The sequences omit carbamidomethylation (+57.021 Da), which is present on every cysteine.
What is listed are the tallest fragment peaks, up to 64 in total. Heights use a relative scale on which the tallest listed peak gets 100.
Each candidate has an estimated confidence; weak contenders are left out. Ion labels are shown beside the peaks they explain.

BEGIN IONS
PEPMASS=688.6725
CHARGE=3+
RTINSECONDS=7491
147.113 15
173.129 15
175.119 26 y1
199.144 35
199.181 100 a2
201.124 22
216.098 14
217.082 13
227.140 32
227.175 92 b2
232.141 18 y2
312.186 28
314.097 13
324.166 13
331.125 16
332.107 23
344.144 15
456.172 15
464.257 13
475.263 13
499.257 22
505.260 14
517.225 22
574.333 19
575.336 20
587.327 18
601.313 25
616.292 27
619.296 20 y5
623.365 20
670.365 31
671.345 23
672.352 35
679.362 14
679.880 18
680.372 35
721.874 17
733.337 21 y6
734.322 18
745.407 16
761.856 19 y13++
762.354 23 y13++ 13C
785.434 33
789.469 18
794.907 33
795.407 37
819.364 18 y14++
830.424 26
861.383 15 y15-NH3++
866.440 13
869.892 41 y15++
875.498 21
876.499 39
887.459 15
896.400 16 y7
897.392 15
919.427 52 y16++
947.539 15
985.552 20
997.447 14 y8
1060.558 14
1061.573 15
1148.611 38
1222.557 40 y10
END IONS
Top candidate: LLVTDGKDPQTYNNWSGR
Estimated confidence: 90%
Calculated monoisotopic mass: 2063.0072 Da
Error: -5.6 ppm
Intensity explained: 33%
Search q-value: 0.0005
Precursor neutral mass: 2062.996 Da

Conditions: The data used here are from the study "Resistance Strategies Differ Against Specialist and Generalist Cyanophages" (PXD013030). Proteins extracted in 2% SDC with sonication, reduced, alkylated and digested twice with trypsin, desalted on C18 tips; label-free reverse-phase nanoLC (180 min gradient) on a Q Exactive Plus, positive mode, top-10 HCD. Conditions of this sample: organism: Synechococcus; treatment: cyanophage infection. Digestion enzyme: trypsin. Spectra were acquired by HCD fragmentation.